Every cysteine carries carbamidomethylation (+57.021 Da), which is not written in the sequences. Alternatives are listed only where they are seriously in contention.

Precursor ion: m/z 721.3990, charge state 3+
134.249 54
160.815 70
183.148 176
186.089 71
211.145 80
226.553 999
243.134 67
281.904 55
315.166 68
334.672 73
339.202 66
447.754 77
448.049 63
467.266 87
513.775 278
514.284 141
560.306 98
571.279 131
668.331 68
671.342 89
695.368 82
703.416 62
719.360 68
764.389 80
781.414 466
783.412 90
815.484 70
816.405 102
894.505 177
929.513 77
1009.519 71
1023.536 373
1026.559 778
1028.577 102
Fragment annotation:
m/z 560.306: y5
m/z 816.405: y7 +QQ
m/z 929.513: y8 +L
m/z 1026.559: y9 +P
m/z 513.775: y9^2
m/z 186.089: b2 +NA
m/z 571.279: b6
m/z 668.331: b7 +P
m/z 334.672: b7^2
m/z 781.414: b8 +L
m/z 894.505: b9 +L
m/z 447.754: b9^2
m/z 1023.536: b10 +E
m/z 315.166: y3-NH3
m/z 671.342: y6-NH3
m/z 1009.519: y9-NH3
m/z 764.389: b8-NH3
m/z 183.148: internal PL-CO
m/z 211.145: internal PL
m/z 243.134: internal LE
m/z 339.202: internal PLQ
m/z 695.368: internal PLQQID
Sequence: NAAKADPLLEIPLQQIDNAK, probability 0.99
Error: +0.4 ppm; Bonds covered: 10 of 19; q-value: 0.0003; Measured neutral mass: 2161.175 Da

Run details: Source species: Fervidobacterium gondwanense DSM 13020. Digestion was done with trypsin. The mass spectrometer was Orbitrap Exploris 480.